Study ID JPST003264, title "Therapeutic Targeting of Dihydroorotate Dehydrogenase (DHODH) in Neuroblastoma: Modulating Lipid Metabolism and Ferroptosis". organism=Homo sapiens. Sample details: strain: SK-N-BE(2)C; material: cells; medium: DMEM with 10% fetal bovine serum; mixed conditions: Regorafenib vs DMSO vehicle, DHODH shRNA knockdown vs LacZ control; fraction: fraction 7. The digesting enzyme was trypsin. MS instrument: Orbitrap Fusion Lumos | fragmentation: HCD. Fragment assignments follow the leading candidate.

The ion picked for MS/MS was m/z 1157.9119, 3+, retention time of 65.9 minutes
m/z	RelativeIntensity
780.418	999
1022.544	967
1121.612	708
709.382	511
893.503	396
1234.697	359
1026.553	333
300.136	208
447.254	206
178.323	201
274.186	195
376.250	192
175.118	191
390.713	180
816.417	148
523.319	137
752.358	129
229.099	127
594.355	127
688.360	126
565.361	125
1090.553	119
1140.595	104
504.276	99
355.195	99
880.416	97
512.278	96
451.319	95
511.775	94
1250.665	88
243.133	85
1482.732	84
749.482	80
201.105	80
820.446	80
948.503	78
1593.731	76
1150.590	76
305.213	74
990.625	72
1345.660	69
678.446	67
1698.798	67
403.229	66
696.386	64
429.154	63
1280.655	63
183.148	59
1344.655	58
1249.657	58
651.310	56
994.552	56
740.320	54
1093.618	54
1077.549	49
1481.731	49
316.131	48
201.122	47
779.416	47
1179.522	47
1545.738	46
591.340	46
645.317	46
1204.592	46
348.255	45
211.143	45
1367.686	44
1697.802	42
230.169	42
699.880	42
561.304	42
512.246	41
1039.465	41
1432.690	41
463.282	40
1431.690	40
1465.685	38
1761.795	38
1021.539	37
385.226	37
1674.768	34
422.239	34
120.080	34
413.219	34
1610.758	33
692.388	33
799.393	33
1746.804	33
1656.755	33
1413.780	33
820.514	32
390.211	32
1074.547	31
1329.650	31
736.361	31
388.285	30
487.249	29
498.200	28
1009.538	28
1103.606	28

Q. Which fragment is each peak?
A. {"120.080": "imm. F", "175.118": "y1", "183.148": "int. IP-CO", "201.122": "int. LS", "211.143": "int. IP", "243.133": "int. LE", "274.186": "y2", "305.213": "cleaved tag", "316.131": "int. PM[+15.9949]A", "348.255": "a1", "376.250": "b1", "403.229": "y3", "487.249": "y4-NH3", "504.276": "y4", "523.319": "b2", "594.355": "b3", "651.310": "y5", "688.360": "y6-CH4SO", "709.382": "b4", "752.358": "y6", "780.418": "b5", "816.417": "y7-CH4SO", "880.416": "y7", "893.503": "b6", "994.552": "a7", "1022.544": "b7", "1026.553": "y9-CH4SO", "1090.553": "y9", "1093.618": "a8", "1103.606": "b8-H2O", "1121.612": "b8", "1140.595": "y10-CH4SO", "1204.592": "y10", "1234.697": "b9", "1593.731": "y14"}

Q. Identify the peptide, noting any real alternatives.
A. [+304.2071]-AFADALEVIPM[+15.9949]ALSENSGMNPIQTM[+15.9949]TEVR
Certainty: 0.85
Other possibilities: [+304.2071]-AFADALEVIPMALSENSGM[+15.9949]NPIQTM[+15.9949]TEVR 0.10
Positional isomers that this scan does not fully resolve.

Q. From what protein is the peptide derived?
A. T-complex protein 1 subunit epsilon (CCT5, P48643), residues 450 to 478.